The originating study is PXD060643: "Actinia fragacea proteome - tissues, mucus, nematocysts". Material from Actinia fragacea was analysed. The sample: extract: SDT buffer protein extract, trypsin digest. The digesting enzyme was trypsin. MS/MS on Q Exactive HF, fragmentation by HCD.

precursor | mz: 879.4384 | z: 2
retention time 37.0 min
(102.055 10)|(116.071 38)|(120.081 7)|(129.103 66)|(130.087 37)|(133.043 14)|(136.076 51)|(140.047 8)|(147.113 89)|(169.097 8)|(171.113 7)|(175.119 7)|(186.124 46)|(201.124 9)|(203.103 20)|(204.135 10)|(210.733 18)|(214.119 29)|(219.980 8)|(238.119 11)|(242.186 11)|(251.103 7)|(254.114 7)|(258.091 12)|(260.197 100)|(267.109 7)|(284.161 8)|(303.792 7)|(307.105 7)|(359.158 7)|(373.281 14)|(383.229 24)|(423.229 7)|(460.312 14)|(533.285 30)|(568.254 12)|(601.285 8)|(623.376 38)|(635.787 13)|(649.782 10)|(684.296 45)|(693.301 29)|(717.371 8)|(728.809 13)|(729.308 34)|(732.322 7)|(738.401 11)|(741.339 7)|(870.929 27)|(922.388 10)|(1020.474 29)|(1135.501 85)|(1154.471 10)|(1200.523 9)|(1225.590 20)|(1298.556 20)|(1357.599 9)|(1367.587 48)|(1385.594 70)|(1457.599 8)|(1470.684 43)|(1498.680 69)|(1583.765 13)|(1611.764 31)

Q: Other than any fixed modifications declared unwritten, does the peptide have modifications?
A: No.

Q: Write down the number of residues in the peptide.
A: It contains 15 residues.

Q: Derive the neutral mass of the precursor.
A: It comes to 1756.862 Da, via (m/z − 1.00728) × 2.

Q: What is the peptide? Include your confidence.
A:
* NVYRPSTSDDYSILK [0.99]

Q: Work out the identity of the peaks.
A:
129.103	y1-H2O
130.087	y1-NH3
136.076	imm. Y
147.113	y1
186.124	a2
201.124	internal-SI
214.119	b2
242.186	y2-H2O
251.103	internal-YS
260.197	y2
373.281	y3
460.312	y4
533.285	b4
568.254	b10 2+
623.376	y5
649.782	b11 2+
684.296	b12-H2O 2+
693.301	b12 2+
717.371	b6
738.401	y6
870.929	parent-NH3 2+
1020.474	b9
1135.501	b10
1225.590	y11
1298.556	b11
1357.599	a12
1367.587	b12-H2O
1385.594	b12
1470.684	a13
1498.680	b13
1583.765	a14
1611.764	b14

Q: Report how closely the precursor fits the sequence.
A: That is an error of -0.5 ppm, since the calculated m/z is 879.4389.

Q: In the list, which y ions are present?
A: y1, y2, y3, y4, y5, y6 and y11.

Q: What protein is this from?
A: Uncharacterized protein LOC116286609 (LOC116286609, A0A6P8H8E7, Actinia tenebrosa), residues 1118 to 1132 (not unique: other genes encoding it, 1).